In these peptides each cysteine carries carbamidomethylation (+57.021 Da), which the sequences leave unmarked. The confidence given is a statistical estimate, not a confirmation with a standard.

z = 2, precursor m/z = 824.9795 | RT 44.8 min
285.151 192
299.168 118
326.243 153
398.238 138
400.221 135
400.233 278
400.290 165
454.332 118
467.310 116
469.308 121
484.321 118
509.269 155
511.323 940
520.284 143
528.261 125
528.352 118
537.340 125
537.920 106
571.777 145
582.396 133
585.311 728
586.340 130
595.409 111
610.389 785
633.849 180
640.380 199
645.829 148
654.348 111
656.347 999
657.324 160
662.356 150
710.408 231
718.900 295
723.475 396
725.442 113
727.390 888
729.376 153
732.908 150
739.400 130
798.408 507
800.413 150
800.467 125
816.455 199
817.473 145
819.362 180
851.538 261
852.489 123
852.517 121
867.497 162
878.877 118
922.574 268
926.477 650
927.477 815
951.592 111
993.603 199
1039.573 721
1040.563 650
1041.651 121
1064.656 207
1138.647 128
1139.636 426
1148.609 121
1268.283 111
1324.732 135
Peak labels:
y4	400.233
y6	585.311
y7	656.347
y8	727.390
y9	798.408
y10	926.477
y11	1039.573
y11++	520.284
y12	1138.647
y13++	633.849
y14++	662.356
y15++	718.900
b3	326.243
b5	511.323
b6	610.389
b7	723.475
b8	851.538
b9	922.574
b10	993.603
b11	1064.656
a6	582.396
precursor-NH3++	816.455
internal-LGQV	398.238
Leading candidate: VILGQVLQAAAGQGPAR, probability 99%
Elemental formula: C72H125N23O21 | Mass error: +1.5 ppm | Intensity explained: 57% | Cleavages seen: 11 of 16 | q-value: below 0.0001 | Specificity: one end was not made by the enzyme | Order not shown by the fragments: V1-I2, G12-Q13, G14-R17

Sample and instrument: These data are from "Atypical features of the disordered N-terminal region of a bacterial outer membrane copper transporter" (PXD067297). The sample under study is from Caulobacter vibrioides NA1000. Sample conditions: strain: NA1000; medium: PYE. Protease used: trypsin. Instrument | timsTOF Pro.